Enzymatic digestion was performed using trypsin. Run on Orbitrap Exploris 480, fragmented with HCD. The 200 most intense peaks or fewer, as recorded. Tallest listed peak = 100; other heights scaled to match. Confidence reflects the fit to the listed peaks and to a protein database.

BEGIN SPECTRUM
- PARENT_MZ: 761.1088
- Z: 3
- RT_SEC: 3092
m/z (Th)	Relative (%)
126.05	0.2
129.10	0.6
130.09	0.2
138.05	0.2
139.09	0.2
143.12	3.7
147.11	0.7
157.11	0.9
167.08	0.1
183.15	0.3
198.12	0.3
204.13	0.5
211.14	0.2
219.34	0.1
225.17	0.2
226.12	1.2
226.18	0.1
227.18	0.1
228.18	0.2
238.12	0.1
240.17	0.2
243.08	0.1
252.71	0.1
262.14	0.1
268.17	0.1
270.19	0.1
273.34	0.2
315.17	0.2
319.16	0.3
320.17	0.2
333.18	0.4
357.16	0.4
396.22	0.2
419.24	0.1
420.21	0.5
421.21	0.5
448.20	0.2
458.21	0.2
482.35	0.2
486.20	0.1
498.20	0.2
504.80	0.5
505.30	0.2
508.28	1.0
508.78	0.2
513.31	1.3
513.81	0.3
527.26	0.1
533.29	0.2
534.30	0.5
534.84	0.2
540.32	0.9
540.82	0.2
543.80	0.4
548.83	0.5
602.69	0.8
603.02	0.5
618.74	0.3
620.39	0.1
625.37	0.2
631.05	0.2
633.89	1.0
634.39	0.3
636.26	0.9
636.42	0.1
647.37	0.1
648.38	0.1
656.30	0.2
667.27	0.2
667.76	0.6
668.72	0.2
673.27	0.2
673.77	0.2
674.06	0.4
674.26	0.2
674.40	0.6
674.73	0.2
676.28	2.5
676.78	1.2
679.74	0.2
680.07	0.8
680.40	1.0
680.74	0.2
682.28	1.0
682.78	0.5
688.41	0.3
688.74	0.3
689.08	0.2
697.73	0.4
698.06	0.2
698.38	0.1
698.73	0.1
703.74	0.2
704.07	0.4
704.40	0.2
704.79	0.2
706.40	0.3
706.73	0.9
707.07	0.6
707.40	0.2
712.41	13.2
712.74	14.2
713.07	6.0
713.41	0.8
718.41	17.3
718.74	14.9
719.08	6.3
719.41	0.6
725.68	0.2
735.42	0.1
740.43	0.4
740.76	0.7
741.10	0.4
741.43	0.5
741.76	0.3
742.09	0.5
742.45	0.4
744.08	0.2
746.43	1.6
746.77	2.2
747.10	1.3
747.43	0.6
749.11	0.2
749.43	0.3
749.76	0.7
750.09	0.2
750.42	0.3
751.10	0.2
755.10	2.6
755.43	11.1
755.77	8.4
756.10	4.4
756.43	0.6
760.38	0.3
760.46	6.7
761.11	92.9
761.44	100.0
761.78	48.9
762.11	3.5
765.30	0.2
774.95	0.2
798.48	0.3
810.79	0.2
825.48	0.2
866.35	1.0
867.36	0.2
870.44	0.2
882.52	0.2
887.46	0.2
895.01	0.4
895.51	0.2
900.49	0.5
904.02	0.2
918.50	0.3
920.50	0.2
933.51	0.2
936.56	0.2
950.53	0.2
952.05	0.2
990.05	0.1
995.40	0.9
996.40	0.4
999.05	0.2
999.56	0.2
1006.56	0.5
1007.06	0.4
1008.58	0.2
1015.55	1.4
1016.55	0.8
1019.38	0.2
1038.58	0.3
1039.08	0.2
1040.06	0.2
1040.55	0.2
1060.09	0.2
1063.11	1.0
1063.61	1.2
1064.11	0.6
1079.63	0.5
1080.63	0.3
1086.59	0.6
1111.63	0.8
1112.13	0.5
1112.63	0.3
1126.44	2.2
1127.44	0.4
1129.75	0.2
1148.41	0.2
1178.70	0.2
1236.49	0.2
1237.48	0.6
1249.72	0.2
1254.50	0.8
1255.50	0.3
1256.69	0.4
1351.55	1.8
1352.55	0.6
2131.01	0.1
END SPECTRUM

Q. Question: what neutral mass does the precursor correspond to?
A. 2280.305 Da, obtained as 3 × (m/z − 1.00728).

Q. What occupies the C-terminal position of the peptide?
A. Lysine (K)

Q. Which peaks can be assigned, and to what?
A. 129.10 y1-H2O, 130.09 y1-NH3, 147.11 y1, 226.12 int. APG, 262.14 y2, 268.17 int. VAP, 270.19 b2, 482.35 b4, 504.80 b9-NH3++, 505.30 b9-NH3++ isotope, 508.28 y10++, 508.78 y10++ isotope, 513.31 b9++, 513.81 b9++ isotope, 540.32 b10-NH3++, 540.82 b10-NH3++ isotope, 543.80 y11++, 548.83 b10++, 625.37 b12-NH3++, 633.89 b12++, 634.39 b12++ isotope, 698.38 y14-NH3++, 755.10 prec-H2O+++, 755.43 prec-NH3+++, 755.77 prec-NH3+++ isotope, 756.10 prec-NH3+++ 2nd isotope, 756.43 prec-NH3+++ 3rd isotope, 761.11 prec+++, 761.44 prec+++ isotope, 761.78 prec+++ 2nd isotope, 762.11 prec+++ 3rd isotope, 774.95 b16++, 798.48 b7, 825.48 b17++, 895.01 b18-NH3++, 895.51 b18-NH3++ isotope, 900.49 y18++, 918.50 y9, 1006.56 y20++, 1007.06 y20++ isotope, 1015.55 y10, 1016.55 y10 isotope, 1063.11 y21++, 1063.61 y21++ isotope, 1064.11 y21++ 2nd isotope, 1079.63 b10-NH3, 1080.63 b10-NH3 isotope, 1086.59 y11, 1178.70 b11-NH3, 1249.72 b12-NH3, 1256.69 y13

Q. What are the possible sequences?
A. RLLVTSQARAVAPGGATRLTDK
Confidence: 99%

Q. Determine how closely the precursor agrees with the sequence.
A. Referenced to the computed m/z of 761.1081, the error is +0.9 ppm.

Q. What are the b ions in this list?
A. b2, b4, b7, b9, b10, b12, b16 and b17.

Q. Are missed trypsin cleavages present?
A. 3 found, after R1, R9 and R18.